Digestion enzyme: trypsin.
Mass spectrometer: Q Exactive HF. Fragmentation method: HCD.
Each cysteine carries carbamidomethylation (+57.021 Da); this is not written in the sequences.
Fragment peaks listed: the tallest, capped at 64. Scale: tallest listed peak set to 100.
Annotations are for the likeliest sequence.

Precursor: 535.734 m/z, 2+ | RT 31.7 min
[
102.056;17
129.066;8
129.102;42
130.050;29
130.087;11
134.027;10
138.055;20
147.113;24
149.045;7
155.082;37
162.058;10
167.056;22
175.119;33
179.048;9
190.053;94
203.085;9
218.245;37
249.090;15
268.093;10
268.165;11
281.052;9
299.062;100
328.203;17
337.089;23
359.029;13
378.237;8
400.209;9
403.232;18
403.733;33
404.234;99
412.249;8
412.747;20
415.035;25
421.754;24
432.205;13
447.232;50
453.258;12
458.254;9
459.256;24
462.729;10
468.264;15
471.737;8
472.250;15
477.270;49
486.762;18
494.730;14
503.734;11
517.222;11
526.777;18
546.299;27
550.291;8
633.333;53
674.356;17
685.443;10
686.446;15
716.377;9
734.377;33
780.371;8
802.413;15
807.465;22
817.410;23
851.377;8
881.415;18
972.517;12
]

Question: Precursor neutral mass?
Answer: 1069.453 Da [(m/z − 1.00728) × 2].

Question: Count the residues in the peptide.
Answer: Residue count: 9.

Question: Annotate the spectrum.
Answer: 175.119 y1 +R | 447.232 y4 +GTN | 546.299 y5 +V | 633.333 y6 +S | 734.377 y7 +T | 881.415 y8 +M[+15.9949] | 190.053 b1 +[+42.0106]-M[+15.9949] | 337.089 b2 +M[+15.9949] | 432.205 y8-H2O++ | 162.058 a1 | 503.734 p-CH4SO++

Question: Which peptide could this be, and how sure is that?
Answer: [+42.0106]-M[+15.9949]M[+15.9949]TSVGTNR - 99%

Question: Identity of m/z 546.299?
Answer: m/z 546.299 is identified as y5, representing the last 5 residues (VGTNR), charge 1+.